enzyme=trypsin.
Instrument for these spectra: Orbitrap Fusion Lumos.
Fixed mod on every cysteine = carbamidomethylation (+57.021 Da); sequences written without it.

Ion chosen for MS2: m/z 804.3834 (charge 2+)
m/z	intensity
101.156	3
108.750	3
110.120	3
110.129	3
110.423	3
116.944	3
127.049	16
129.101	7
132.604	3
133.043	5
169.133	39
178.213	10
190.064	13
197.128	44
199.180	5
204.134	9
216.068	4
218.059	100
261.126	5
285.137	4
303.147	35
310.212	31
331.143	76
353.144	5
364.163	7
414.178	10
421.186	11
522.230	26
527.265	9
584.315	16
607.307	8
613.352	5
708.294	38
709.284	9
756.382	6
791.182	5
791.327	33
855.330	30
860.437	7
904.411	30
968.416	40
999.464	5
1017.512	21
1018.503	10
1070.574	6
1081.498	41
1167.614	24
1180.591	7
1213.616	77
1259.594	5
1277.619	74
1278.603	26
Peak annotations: 204.134 [y2 +GK]; 364.163 [y3 +C]; 421.186 [y4 +G]; 522.230 [y5 +T]; 708.294 [y7 +GE]; 855.330 [y8 +M[Oxidation]]; 968.416 [y9 +I]; 1081.498 [y10 +I]; 1277.619 [y12 +PV]; 218.059 [b2 +CG]; 331.143 [b3 +I]; 527.265 [b5 +PV]; 129.101 [y1-H2O]; 904.411 [y9-CH4SO]; 1213.616 [y12-CH4SO]; 133.043 [a1]; 190.064 [a2]; 303.147 [a3]; 169.133 [internal PV-CO]; 197.128 [internal PV]; 261.126 [internal IM[Oxidation]]; 310.212 [internal IPV]
Peptide matches:
1) CGIPVIIM[Oxidation]GETGCGK: 99%
Mods: oxidation on M8 | Molecular formula: C66H114N18O22S3 | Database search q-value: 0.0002 | Measured neutral mass: 1606.752 Da